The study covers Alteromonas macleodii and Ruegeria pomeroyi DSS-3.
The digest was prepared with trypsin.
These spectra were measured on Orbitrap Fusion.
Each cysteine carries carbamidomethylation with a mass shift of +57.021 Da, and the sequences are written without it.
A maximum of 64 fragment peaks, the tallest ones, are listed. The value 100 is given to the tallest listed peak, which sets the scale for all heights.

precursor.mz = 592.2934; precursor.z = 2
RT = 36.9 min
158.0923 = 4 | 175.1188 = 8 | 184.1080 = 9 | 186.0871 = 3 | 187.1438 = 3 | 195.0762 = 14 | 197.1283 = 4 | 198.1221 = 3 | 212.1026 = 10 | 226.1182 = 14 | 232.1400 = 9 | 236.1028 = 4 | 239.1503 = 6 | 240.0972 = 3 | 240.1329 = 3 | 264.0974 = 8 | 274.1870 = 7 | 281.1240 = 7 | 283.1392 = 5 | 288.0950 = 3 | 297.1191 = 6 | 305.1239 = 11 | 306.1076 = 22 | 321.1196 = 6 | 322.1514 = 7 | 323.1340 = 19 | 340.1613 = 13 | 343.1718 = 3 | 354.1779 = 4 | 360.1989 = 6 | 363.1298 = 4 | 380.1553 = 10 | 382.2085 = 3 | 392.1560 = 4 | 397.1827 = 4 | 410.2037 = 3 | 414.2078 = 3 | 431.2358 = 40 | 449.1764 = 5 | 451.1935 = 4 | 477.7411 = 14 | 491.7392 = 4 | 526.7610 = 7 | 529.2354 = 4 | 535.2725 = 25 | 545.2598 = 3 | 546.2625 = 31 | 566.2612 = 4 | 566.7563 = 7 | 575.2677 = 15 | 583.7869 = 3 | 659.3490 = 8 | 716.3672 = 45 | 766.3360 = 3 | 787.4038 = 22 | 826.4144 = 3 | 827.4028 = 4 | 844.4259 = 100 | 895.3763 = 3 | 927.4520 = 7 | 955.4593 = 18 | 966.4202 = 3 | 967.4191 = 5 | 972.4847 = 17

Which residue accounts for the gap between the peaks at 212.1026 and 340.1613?
Between the peaks lies a gap of 128.0587, matching glutamine (Q), for which the residue mass is 128.0586.

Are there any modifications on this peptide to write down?
No, none.

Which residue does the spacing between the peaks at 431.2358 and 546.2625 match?
The observed gap, 115.0267, agrees with the residue mass of aspartate (D), 115.0269.

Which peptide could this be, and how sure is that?
NPQGAGLDAQGR [almost certain]

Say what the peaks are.
mz,ion
175.1188,y1
232.1400,y2
360.1989,y3
431.2358,y4
546.2625,y5
659.3490,y6
716.3672,y7
787.4038,y8
844.4259,y9
972.4847,y10
535.2725,y11++
212.1026,b2
340.1613,b3
397.1827,b4
158.0923,y1-NH3
343.1718,y3-NH3
414.2078,y4-NH3
529.2354,y5-NH3
826.4144,y9-H2O
827.4028,y9-NH3
955.4593,y10-NH3
477.7411,y10-H2O++
526.7610,y11-NH3++
195.0762,b2-NH3
322.1514,b3-H2O
323.1340,b3-NH3
380.1553,b4-NH3
451.1935,b5-NH3
184.1080,a2
186.0871,int(QG)
198.1221,int(PQ-CO)
226.1182,int(PQ)
283.1392,int(PQG)
354.1779,int(PQGA)

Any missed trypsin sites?
No.

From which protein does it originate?
Glucose/Sorbosone dehydrogenase domain-containing protein (SPO1940, Q5LS30, Ruegeria pomeroyi), residues 220 to 231.

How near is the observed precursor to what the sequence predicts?
The calculated m/z is 592.2944, so the error is -1.6 ppm.

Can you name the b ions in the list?
b2, b3 and b4.